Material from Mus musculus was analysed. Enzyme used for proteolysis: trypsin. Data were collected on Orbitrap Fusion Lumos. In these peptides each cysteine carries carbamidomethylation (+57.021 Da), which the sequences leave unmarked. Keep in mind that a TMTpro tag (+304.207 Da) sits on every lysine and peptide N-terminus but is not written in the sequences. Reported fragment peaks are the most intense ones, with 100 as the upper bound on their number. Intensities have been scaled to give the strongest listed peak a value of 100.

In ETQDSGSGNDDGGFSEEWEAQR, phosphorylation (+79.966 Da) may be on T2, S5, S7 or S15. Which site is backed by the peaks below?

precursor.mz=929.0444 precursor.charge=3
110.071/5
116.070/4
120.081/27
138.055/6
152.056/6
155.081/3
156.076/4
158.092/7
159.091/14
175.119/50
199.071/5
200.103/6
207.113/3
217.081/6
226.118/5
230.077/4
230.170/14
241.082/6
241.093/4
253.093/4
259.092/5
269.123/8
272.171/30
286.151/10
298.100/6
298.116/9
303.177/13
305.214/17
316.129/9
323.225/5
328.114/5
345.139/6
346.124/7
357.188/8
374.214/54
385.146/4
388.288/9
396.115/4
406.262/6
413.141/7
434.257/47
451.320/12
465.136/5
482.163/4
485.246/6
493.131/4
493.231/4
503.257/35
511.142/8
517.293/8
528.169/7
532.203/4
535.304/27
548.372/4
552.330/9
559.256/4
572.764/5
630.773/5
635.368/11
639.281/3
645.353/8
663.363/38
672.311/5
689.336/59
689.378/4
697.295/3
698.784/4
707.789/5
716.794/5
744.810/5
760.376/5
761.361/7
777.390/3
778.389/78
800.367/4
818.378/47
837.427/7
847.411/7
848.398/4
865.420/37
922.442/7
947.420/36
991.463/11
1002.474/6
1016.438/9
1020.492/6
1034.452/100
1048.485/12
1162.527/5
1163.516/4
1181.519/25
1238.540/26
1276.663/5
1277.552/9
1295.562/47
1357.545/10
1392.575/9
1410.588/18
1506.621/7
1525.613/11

Ion(s) b5 at 865.420 and b6 at 922.442: match for S7, no match for S5. There is a fit between b3 at 663.363, b4 at 778.389 and b5 at 865.420 and S7, and none between b3 at 663.363, b4 at 778.389 and b5 at 865.420 and T2. Take y8 at 1034.452, y9 at 1181.519 and y10 at 1238.540: this evidence fits S7 and not S15. The peptide is ETQDSGS[Phospho]GNDDGGFSEEWEAQR, with the modification on S7.

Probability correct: 99%
Fragment matches:
1034.452,y8
778.389,b4
689.336,y5
374.214,y3
175.119,y1
434.257,b1
818.378,y6
1295.562,y11
663.363,b3
865.420,b5
947.420,y7
503.257,y4
120.081,imm(F)
535.304,b2
1238.540,y10
1181.519,y9
1410.588,y12
305.214,whole tag
159.091,imm(W)
303.177,y2
1048.485,b8-98
1525.613,y13
635.368,a3
991.463,b7-98
286.151,y2-17
1392.575,b11-98
1016.438,y8-18
298.116,int(EW-18)
1277.552,b10-98
316.129,int(EW)
357.188,y3-17
645.353,b3-18
517.293,b2-18
1506.621,b13-98
847.411,b5-18
922.442,b6
346.124,int(SEE)
761.361,b4-17
158.092,y1-17
837.427,a5
406.262,a1
485.246,y4-18
345.139,int(TQD)
241.082,int(EE-18)
200.103,int(AQ)
217.081,int(SE)
199.071,int(SE-18)
328.114,int(SEE-18)
259.092,int(EE)
672.311,y5-17
760.376,b4-18
1162.527,b9-98
230.077,int(ND)
848.398,b5-17
800.367,y6-18
532.203,int(SEEW)
1163.516,y9-18
639.281,y11-18^2